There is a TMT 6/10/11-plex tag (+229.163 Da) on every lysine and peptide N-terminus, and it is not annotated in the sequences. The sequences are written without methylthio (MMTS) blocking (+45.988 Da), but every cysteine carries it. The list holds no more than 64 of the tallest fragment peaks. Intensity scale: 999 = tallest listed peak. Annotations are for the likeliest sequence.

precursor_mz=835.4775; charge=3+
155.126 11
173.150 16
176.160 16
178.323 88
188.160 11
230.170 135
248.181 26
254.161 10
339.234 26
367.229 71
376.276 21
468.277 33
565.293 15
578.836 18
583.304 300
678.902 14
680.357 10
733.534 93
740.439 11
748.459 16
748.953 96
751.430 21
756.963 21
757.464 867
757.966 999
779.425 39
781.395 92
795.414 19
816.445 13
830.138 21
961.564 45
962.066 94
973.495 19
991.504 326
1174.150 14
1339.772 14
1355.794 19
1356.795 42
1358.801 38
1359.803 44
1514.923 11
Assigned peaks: y1 (376.276), y2 (733.534), y9++ (757.464), y13++ (961.564), b1 (367.229), b2 (468.277), b3 (583.304), b4 (680.357), b5 (779.425), b7 (991.504), y9-H2O++ (748.459), y9-NH3++ (748.953), b3-H2O (565.293), b7-H2O (973.495), a1 (339.234), a5 (751.430), int PR (254.161), cleaved tag (230.170), y9++ isotope (757.966), y13++ isotope (962.066)
Top hit: HTDPVPDPRAVNQDKK (99%)
PTMs: only the fixed ones
Elemental formula: C101[13C]12H185N28[15N]3O32
Calculated monoisotopic mass: 2503.4116 Da
Backbone bonds with an ion: 8 of 15
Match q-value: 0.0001
Neutral mass: 2503.411 Da
Residues whose order the peaks leave open: P6-D7, P8-D14

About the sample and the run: The sample comes from Mus musculus. Experimental condition: strain: C57BL/6J; material: quadriceps muscle; extract: TiO2 phosphopeptide enrichment (acetyl-lysine flow-through); sex: male; mixed groups: young, aged, aged + Corylin, pooled reference. Digestion of the proteins employed trypsin. Spectra from Orbitrap Fusion Lumos.